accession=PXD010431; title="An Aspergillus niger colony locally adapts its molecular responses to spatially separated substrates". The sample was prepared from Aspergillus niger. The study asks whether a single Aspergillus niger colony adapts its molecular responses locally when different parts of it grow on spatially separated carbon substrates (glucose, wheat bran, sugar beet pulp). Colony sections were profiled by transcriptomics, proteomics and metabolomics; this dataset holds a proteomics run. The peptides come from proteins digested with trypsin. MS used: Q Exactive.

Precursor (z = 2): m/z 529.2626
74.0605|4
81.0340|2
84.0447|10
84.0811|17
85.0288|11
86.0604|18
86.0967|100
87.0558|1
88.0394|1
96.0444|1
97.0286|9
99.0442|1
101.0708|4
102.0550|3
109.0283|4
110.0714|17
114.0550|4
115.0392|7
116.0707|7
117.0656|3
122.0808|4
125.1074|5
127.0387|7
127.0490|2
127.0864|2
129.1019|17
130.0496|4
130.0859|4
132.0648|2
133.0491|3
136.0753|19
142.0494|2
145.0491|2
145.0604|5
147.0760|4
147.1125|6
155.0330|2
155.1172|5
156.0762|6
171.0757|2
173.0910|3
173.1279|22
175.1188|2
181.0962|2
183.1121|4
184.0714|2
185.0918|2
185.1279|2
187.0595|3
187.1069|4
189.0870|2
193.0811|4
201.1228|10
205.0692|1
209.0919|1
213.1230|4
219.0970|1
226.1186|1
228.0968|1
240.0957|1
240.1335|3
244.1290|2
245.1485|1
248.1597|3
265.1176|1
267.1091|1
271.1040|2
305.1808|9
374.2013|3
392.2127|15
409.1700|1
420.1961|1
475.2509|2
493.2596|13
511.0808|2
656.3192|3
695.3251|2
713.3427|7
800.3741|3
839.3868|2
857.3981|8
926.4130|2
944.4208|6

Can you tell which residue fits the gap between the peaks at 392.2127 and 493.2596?
With a residue mass of 101.0477, threonine (T) matches the gap of 101.0469.

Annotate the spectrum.
147.11	y1 +K
248.16	y2 +T
305.18	y3 +G
392.21	y4 +S
493.26	y5 +T
656.32	y6 +Y
713.34	y7 +G
800.37	y8 +S
857.40	y9 +G
944.42	y10 +S
201.12	b2 +LS
129.10	y1-H2O
130.09	y1-NH3
374.20	y4-H2O
475.25	y5-H2O
839.39	y9-H2O
420.20	y9-H2O 2+
926.41	y10-H2O
183.11	b2-H2O
240.13	b3-H2O
173.13	a2
117.07	int(SG-CO)
127.05	int(SG-H2O)
145.06	int(SG)
171.08	int(TS-H2O)
189.09	int(TS)
265.12	int(YT)
409.17	int(SGYT)
74.06	T immonium
84.08	K-NH3 immonium
86.10	L/I immonium
136.08	Y immonium

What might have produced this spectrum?
LSGSGYTSGTK
Confidence in the match: firm, 99%
Not ruled out: none

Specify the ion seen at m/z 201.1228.
The ion b2 accounts for m/z 201.1228: the first 2 residues (LS), charge 1+.

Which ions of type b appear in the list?
b2.